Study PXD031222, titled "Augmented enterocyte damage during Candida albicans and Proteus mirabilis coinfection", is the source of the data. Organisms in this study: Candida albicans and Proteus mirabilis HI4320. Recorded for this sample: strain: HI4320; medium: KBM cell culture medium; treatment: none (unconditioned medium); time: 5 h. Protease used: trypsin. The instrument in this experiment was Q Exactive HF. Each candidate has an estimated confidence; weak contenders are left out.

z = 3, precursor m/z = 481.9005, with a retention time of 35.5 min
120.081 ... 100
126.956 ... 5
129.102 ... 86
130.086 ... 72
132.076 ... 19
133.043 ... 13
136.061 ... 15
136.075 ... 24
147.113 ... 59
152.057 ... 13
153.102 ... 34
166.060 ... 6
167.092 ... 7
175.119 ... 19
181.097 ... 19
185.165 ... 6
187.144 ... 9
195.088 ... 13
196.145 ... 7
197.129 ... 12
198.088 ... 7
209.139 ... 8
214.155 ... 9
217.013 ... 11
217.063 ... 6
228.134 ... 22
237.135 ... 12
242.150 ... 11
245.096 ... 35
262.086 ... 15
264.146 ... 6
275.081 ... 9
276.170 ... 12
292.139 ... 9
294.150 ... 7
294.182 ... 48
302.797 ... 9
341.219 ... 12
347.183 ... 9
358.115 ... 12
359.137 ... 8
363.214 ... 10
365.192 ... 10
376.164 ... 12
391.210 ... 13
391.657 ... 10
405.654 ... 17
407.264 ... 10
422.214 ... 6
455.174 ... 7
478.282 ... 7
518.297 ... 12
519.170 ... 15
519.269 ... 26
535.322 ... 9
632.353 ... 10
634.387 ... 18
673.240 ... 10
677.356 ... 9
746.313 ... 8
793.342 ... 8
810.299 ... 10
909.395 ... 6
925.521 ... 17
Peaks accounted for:
120.08 Imm-F
129.10 y1-H2O
130.09 y1-NH3
133.04 Imm-C(cam)
147.11 y1
167.09 int GH-CO
181.10 b2-CH4SO
195.09 int GH
209.14 int HV-CO
214.16 int QI-CO
228.13 int VQ
237.14 int HV
242.15 int QI
245.10 b2
262.09 int M(+15.99)N
275.08 int NC(+57.02)
276.17 y2-H2O
292.14 int PGH
294.18 y2
341.22 int VQI
359.14 b3
365.19 int HVQ
391.21 int PGHV
405.65 b7²⁺
407.26 y3
422.21 int GHVQ
518.30 y4-NH3
519.17 b4
519.27 int PGHVQ
535.32 y4
632.35 int PGHVQI
634.39 y5
673.24 b6
810.30 b7
925.52 y8
Proposed sequence: PM(+15.99)NC(+57.02)PGHVQIFK (confident)
Chemical formula: C63H98N18O17S2
Precursor mass error: -0.1 ppm
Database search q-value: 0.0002
Protein: Threonine--tRNA ligase (thrS, B4ETK6)
Position in protein: 331-342
Species: Proteus mirabilis